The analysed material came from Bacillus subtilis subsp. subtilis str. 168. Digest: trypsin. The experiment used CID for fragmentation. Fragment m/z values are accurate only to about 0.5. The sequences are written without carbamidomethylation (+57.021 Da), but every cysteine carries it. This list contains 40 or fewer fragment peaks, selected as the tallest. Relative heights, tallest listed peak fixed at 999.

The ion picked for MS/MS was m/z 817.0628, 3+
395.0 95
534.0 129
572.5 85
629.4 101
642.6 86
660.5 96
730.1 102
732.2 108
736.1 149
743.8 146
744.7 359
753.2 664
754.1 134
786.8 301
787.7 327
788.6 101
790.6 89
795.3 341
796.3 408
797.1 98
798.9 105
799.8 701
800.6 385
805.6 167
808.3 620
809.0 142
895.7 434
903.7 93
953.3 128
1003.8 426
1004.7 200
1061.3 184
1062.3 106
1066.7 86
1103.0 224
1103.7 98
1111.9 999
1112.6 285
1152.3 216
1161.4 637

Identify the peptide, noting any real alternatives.
* KVTDTDGTVTSYDYDSEGRLVK (near certain, 99%)

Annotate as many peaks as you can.
1111.9 → y20++
1161.4 → y21++
895.7 → y16++
1003.8 → y18++
1152.3 → b21++ or y21-H2O++
1061.3 → y19++
534.0 → y9++
953.3 → y17++
660.5 → b6
395.0 → y7++
903.7 → y8
1066.7 → y9
572.5 → y5

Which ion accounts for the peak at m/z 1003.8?
Identity of m/z 1003.8: y18++ - the last 18 residues (TDGTVTSYDYDSEGRLVK), charge 2+.

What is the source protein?
tRNA nuclease WapA (wapA, Q07833), residues 1081 to 1102.

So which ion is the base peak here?
The identity of the m/z 1111.9 peak is y20++: the last 20 residues (TDTDGTVTSYDYDSEGRLVK), charge 2+.